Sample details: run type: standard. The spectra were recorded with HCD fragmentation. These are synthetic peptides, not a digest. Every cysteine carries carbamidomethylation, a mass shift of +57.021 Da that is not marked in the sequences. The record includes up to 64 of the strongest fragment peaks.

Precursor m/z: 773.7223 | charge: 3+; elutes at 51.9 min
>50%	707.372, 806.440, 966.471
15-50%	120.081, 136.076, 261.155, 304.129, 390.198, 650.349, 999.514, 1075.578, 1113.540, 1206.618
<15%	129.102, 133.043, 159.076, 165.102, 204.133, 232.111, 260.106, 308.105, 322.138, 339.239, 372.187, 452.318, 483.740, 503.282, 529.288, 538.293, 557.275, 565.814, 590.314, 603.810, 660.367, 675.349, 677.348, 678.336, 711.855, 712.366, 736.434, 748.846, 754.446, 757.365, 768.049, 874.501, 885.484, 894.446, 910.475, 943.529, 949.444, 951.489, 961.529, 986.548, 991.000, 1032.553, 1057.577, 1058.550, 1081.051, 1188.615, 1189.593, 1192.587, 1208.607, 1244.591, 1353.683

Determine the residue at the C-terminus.
Residue: lysine (K).

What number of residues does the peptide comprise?
It contains 21 residues.

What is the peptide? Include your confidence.
ASYPLKITSNMFCVGFLEGGK
Assignment confidence: very high
Next best: n/a

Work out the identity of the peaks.
y2 at 204.133; y3 at 261.155; y4 at 390.198; y5 at 503.282; y6 at 650.349; y7 at 707.372; y8 at 806.440; y9 at 966.471; y9++ at 483.740; y10 at 1113.540; y10++ at 557.275; y11 at 1244.591; y16++ at 894.446; y18++ at 999.514; y19++ at 1081.051; b2 at 159.076; b3 at 322.138; b6 at 660.367; b8 at 874.501; b9 at 961.529; b10 at 1075.578; b10++ at 538.293; b11 at 1206.618; b11++ at 603.810; b12 at 1353.683; b12++ at 677.348; b13++ at 757.365; y1-H2O at 129.102; y4-H2O at 372.187; y9-NH3 at 949.444; y18-NH3++ at 991.000; b3-H2O at 304.129; b9-H2O at 943.529; b10-H2O at 1057.577; b10-NH3 at 1058.550; b10-H2O++ at 529.288; b11-H2O at 1188.615; b11-NH3 at 1189.593; b13-NH3++ at 748.846; prec-NH3+++ at 768.049; internal CV-CO at 232.111; internal CV at 260.106; internal FC at 308.105; internal PLK at 339.239; imm(F) at 120.081; imm(C(cam)) at 133.043; imm(Y) at 136.076

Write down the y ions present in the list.
y2, y3, y4, y5, y6, y7, y8, y9, y10, y11, y16, y18 and y19.

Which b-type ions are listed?
b2, b3, b6, b8, b9, b10, b11, b12 and b13.

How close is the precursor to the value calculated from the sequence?
The computed m/z is 773.7219; the error is therefore +0.5 ppm.